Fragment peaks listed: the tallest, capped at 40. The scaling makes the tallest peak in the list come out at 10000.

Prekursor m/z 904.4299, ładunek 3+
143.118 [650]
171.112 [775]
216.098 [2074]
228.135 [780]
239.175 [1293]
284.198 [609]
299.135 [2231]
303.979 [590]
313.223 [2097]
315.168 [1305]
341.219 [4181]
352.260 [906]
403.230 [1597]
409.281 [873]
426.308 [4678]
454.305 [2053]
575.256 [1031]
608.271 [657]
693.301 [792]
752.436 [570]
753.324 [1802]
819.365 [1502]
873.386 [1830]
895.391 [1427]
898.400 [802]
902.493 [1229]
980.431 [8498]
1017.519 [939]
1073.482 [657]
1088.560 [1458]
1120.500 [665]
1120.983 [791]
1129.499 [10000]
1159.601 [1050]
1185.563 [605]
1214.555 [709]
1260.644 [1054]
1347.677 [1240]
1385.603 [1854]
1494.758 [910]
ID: GLLGLP[Oxidation]GQP[Oxidation]GPP[Oxidation]GHP[Oxidation]GPP[Oxidation]GEP[Oxidation]GMDGAAGK - 0.30; else GLLGLP[Oxidation]GQP[Oxidation]GPP[Oxidation]GHP[Oxidation]GPP[Oxidation]GEPGM[Oxidation]DGAAGK - 0.05
These differ only in where the modification sits.
Measured neutral mass: 2710.268 Da
Identified fragments under the best match: 143.118 [a2+], 171.112 [b2+], 284.198 [b3+], 299.135 [int. P[Oxidation]GQ], 313.223 [a4+], 341.219 [b4+], 403.230 [y5+], 426.308 [a5+], 454.305 [b5+], 575.256 [int. P[Oxidation]GPP[Oxidation]GH], 608.271 [y13++], 693.301 [y15++], 752.436 [b8+], 753.324 [y16-NH3++], 819.365 [y9+], 895.391 [y19++], 980.431 [y21++], 1120.500 [y24-H2O++], 1120.983 [y24-NH3++], 1129.499 [y24++], 1214.555 [y26++], 1385.603 [y15+]

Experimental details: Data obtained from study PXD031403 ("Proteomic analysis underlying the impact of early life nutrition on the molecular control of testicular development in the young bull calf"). Source species: Bos taurus. Digested with trypsin. Mass spectrometer Q Exactive, fragmentation HCD.